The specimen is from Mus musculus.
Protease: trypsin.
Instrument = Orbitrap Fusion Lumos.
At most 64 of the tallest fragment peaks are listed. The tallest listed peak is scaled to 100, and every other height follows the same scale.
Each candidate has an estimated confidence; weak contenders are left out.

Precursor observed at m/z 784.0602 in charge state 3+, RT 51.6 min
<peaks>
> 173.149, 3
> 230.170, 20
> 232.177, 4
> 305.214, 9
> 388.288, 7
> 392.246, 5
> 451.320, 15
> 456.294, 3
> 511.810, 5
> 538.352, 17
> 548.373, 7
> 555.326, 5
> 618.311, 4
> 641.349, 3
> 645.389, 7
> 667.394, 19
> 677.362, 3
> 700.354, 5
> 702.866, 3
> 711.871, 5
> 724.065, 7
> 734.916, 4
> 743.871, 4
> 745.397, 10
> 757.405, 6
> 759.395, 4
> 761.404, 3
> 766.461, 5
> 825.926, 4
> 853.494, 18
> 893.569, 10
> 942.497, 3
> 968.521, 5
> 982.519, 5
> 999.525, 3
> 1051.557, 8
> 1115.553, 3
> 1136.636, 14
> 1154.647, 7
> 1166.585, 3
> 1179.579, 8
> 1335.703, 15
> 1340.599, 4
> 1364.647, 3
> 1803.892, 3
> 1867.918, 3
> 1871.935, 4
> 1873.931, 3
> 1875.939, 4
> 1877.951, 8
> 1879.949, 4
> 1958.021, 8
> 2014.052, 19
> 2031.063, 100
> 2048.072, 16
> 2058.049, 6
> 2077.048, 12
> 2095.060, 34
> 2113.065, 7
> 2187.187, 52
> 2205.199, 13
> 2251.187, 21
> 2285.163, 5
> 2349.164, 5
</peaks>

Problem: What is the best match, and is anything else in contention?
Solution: (+304.21)-SK(+304.21)S(+79.97)EDM(+15.99)DSVESK(+304.21)
Est. probability: 0.95

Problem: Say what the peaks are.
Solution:
451.320 y1
538.352 y2
667.394 y3
766.461 y4
853.494 y5
968.521 y6
1115.553 y7
392.246 b1
618.311 b5^2
1051.557 y7-CH4SO
1166.585 y8-CH4SO
893.569 b3-H3PO4
511.810 b4-H3PO4^2
1364.647 b6-H2O
700.354 b7-H3PO4^2
743.871 b8-H3PO4^2
305.214 whole tag

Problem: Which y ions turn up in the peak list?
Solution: y1, y2, y3, y4, y5, y6 and y7.

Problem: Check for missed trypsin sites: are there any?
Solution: It contains 1, located after K2.

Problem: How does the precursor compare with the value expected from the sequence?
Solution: Taking 784.0604 as the calculated m/z, the error equals -0.2 ppm.